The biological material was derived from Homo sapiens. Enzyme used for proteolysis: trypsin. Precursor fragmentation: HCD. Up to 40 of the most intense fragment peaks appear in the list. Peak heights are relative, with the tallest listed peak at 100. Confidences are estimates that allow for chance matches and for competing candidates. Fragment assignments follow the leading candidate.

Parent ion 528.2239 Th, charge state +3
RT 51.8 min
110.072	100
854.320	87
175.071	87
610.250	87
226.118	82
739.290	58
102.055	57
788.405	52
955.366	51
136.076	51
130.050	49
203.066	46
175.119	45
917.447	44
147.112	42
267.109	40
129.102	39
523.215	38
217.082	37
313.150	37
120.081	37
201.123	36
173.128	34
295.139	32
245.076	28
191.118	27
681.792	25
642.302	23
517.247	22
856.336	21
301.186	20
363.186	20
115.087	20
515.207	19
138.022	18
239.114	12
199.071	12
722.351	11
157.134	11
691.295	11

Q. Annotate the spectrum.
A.
- 147.112: y(1)
- 363.186: y(3)
- 523.215: y(4)
- 610.250: y(5)
- 739.290: y(6)
- 854.320: y(7)
- 955.366: y(8)
- 203.066: b(2)
- 515.207: b(5)
- 129.102: y(1)-H2O
- 681.792: y(12)-H2O²⁺
- 175.071: a(2)
- 295.139: internal SPQ-H2O
- 313.150: internal SPQ
- 102.055: imm. E

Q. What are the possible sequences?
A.
- DSPQSLTDESC(+57.02)SEK (almost certain)

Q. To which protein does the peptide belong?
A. Melanophilin (MLPH, Q9BV36), residues 222 to 235.